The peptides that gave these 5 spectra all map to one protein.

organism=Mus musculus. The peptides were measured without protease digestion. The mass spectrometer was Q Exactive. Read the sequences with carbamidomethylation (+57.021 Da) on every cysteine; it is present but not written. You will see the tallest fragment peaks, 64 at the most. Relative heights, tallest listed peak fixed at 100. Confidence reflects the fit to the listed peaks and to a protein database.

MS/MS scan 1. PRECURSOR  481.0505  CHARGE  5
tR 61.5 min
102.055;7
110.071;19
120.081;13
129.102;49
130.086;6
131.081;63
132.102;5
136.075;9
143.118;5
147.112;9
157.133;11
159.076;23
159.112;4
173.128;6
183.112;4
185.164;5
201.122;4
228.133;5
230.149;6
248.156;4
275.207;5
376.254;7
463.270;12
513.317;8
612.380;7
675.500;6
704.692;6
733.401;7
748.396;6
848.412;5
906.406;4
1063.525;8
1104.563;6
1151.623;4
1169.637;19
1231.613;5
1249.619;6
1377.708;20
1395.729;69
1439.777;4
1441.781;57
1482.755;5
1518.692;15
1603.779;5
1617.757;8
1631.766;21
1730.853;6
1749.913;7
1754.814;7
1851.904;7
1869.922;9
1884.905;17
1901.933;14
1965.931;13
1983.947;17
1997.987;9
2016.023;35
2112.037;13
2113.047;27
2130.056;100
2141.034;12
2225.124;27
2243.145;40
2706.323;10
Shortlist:
1. SALNFRETSPEQRGSEVHTKK, firm, 99%
Fragment matches:
mz,ion
102.055,E immonium
110.071,H immonium
120.081,F immonium
129.102,y1-H2O
130.086,y1-NH3
131.081,a2
147.112,y1
159.076,b2
228.133,int. LN
230.149,int. TK
248.156,y4-H2O++
275.207,y2
376.254,y3
513.317,y4
612.380,y5
748.396,y19+++
848.412,y15-NH3++
1151.623,y10-H2O
1169.637,y10
1377.708,y12-H2O
1395.729,y12
1482.755,y13
1851.904,y16-NH3
1997.987,y17-H2O
2016.023,y17
2112.037,y18-H2O
2113.047,y18-NH3
2130.056,y18
2225.124,y19-H2O
2243.145,y19

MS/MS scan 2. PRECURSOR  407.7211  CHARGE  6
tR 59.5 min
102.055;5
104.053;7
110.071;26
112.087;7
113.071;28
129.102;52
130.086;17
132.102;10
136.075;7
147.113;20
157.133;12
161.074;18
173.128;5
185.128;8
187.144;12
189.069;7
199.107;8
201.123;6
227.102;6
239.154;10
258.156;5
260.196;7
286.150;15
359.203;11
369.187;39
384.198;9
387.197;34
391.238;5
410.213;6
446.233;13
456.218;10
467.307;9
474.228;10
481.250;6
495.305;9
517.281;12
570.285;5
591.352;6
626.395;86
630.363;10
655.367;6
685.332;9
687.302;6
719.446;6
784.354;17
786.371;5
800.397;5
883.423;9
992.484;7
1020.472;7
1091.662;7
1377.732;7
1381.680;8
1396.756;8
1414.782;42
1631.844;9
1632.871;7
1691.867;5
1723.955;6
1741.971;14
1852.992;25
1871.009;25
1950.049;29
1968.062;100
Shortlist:
1. RETSPEQRGSEVHTKKTVMIK, firm, 99%
Fragment matches:
mz,ion
102.055,E immonium
104.053,M immonium
110.071,H immonium
112.087,R-NH3 immonium
129.102,y1-H2O
130.086,y1-NH3
147.113,y1
173.128,int. TV-CO
199.107,int. PE-CO
201.123,int. TV
227.102,int. PE
258.156,a2
260.196,y2
286.150,b2
359.203,a3
369.187,b3-H2O
387.197,b3
391.238,y3
446.233,a4
456.218,b4-H2O
474.228,b4
495.305,int. HTKK
591.352,y5
719.446,y6
1723.955,y15-H2O
1741.971,y15
1852.992,y16-H2O
1871.009,y16
1950.049,y17-H2O
1968.062,y17

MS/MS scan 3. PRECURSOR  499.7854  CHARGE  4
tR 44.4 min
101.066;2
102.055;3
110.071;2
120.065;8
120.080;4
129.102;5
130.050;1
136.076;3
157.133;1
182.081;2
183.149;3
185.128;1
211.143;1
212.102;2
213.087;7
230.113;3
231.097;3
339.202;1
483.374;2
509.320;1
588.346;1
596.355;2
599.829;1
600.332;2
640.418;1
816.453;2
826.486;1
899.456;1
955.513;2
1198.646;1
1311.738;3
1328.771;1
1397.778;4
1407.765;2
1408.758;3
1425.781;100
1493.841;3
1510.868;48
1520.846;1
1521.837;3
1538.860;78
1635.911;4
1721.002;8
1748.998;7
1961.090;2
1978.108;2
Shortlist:
1. RKLLEGEESRINLPIQT, firm, 99%
Fragment matches:
mz,ion
102.055,y1-H2O
120.065,y1
183.149,int. LP-CO
211.143,int. LP
230.113,y2-H2O
231.097,y2-NH3
339.202,int. PIQ
599.829,b10++
600.332,b10++ 13C
640.418,b5
826.486,b7
955.513,b8
1198.646,b10
1311.738,b11
1397.778,a12
1407.765,b12-H2O
1408.758,b12-NH3
1425.781,b12
1510.868,a13
1520.846,b13-H2O
1521.837,b13-NH3
1538.860,b13
1635.911,b14
1721.002,a15
1748.998,b15

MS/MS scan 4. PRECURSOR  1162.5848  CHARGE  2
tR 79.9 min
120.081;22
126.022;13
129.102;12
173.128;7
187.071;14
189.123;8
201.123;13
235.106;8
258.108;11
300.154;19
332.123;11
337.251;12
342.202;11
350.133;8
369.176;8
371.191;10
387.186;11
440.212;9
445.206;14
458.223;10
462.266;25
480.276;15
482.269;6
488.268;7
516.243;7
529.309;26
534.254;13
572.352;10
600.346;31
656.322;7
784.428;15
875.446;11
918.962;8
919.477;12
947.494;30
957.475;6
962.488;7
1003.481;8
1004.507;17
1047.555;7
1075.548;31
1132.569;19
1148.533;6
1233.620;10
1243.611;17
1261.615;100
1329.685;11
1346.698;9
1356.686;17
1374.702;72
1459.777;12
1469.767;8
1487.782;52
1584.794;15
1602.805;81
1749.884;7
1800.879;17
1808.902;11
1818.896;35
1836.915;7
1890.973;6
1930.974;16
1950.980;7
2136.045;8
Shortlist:
1. LGTTRAPSYGAGELLDFSLADAV, good, 90%
Fragment matches:
mz,ion
120.081,F immonium
173.128,int. SL-CO
187.071,int. GE
189.123,y2
201.123,int. SL
235.106,int. FS
258.108,int. AGE
300.154,int. GEL
332.123,int. DFS-H2O
342.202,int. LLD
350.133,int. DFS
371.191,int. AGEL
387.186,int. SLAD
488.268,y5
529.309,b5
572.352,a6
600.346,b6
784.428,b8
875.446,b17++
918.962,b18++
947.494,b9
1004.507,b10
1047.555,a11
1075.548,b11
1132.569,b12
1233.620,a13
1243.611,b13-H2O
1261.615,b13
1346.698,a14
1356.686,b14-H2O
1374.702,b14
1469.767,b15-H2O
1487.782,b15
1584.794,b16-H2O
1602.805,b16
1749.884,b17
1818.896,b18-H2O
1836.915,b18
2136.045,b21

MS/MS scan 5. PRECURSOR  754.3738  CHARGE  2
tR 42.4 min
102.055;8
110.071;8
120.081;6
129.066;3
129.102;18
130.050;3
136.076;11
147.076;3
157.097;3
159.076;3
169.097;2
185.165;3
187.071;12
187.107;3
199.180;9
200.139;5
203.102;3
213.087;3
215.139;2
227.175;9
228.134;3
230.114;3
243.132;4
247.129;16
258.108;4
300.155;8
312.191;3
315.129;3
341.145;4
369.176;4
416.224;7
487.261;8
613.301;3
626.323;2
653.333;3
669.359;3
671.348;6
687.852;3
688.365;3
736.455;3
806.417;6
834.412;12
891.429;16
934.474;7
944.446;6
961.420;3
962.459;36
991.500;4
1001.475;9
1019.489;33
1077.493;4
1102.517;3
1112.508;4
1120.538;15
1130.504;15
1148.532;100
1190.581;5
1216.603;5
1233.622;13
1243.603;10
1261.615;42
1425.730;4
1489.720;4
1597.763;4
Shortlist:
1. GTTRAPSYGAGELLD, firm, 99%
Fragment matches:
mz,ion
102.055,E immonium
129.066,int. GA
136.076,Y immonium
159.076,b2
169.097,int. AP
187.071,int. GE
199.180,int. LL-CO
203.102,int. TT
215.139,int. EL-CO
227.175,int. LL
243.132,int. EL
247.129,y2
258.108,int. AGE
300.155,int. GEL
315.129,int. GAGE
416.224,b4
487.261,b5
653.333,b7-H2O
671.348,b7
687.852,b14++
806.417,a8
834.412,b8
891.429,b9
934.474,a10
962.459,b10
991.500,a11
1001.475,b11-H2O
1019.489,b11
1120.538,a12
1148.532,b12
1233.622,a13
1243.603,b13-H2O
1261.615,b13

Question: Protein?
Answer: Desmin (Des, P31001).

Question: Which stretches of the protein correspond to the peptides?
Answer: LGTTRAPSYGAGELLDFSLADAV (74-96), GTTRAPSYGAGELLD (75-89), RKLLEGEESRINLPIQT (405-421), SALNFRETSPEQRGSEVHTKK (423-443), RETSPEQRGSEVHTKKTVMIK (428-448).

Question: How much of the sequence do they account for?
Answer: 66 of its 469 residues (14%).